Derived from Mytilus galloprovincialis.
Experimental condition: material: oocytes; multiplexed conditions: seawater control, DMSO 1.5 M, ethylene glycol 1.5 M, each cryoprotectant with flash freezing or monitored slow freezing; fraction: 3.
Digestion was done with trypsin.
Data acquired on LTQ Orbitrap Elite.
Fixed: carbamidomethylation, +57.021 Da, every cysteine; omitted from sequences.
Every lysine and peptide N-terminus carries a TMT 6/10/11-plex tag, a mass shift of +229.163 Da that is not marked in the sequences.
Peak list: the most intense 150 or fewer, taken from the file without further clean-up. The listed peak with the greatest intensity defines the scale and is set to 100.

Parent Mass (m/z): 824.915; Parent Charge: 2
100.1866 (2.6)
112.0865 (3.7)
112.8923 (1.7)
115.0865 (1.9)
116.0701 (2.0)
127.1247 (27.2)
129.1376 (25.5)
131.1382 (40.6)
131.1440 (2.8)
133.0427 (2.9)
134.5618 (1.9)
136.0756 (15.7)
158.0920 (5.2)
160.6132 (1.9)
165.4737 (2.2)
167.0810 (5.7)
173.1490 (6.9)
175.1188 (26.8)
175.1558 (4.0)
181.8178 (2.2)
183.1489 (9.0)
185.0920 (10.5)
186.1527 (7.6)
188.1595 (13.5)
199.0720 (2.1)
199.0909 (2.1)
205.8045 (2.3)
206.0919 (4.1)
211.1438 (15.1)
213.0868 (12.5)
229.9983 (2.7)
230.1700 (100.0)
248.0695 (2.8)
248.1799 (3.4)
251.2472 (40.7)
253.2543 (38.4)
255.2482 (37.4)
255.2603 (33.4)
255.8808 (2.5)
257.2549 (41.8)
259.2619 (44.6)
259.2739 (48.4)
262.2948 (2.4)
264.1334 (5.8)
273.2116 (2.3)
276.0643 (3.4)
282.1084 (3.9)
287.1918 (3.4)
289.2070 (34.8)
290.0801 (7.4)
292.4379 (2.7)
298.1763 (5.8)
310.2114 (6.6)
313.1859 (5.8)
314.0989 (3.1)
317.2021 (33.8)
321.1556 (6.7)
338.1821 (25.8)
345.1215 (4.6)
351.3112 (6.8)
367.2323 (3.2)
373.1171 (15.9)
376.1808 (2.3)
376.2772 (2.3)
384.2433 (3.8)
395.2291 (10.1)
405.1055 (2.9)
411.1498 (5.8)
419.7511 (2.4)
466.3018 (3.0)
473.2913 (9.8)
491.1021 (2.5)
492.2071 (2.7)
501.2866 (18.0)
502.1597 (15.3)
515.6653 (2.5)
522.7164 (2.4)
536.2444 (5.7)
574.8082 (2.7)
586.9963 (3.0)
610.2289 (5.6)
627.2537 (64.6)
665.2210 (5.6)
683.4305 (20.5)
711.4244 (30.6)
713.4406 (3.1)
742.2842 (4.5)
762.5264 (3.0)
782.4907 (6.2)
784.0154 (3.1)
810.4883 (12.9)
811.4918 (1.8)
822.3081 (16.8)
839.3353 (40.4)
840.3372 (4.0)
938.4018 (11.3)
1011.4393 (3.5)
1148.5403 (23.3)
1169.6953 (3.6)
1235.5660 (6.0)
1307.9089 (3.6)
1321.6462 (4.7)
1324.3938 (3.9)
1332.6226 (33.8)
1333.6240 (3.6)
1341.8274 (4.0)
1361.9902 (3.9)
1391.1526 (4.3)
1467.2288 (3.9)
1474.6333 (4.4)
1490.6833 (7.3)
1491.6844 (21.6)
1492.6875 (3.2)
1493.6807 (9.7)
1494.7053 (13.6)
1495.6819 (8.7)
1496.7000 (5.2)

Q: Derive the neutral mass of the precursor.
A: 1647.815 Da, from (m/z − 1.00728) × 2.

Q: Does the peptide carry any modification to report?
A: No reportable modification.

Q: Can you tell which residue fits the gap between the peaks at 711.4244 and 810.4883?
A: The gap comes to 99.0639. The residue that fits is valine (V), residue mass 99.0684.

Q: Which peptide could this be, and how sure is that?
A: SPSPLVPDCEYR
Probability: 0.99

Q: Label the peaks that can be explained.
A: 230.1700 is tag ion | 627.2537 is y4 | 131.1382 is reporter ion | 839.3353 is y6 | 289.2070 is a1 | 317.2021 is b1 | 1332.6226 is y11 | 711.4244 is b5 | 127.1247 is reporter ion | 175.1188 is y1 | 338.1821 is y2 | 129.1376 is reporter ion | 1148.5403 is y9 | 683.4305 is a5 | 501.2866 is b3 | 822.3081 is y6-NH3 | 373.1171 is int(PDC) | 136.0756 is immonium Y | 502.1597 is int(PDCE) | 810.4883 is b6 | 938.4018 is y7 | 395.2291 is int(PSPL) | 473.2913 is a3 | 321.1556 is y2-NH3 | 310.2114 is int(PLV) | 1235.5660 is y10 | 298.1763 is int(SPL) | 665.2210 is int(PDCEY) | 610.2289 is y4-NH3 | 158.0920 is y1-NH3 | 742.2842 is y5 | 840.3372 is y6 iso1 | 112.0865 is immonium R-NH3 | 1333.6240 is y11 iso1 | 405.1055 is int(DCE) | 133.0427 is immonium C(cam) | 131.1440 is reporter ion | 811.4918 is b6 iso1

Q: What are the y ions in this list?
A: y1, y2, y4, y5, y6, y7, y9, y10 and y11.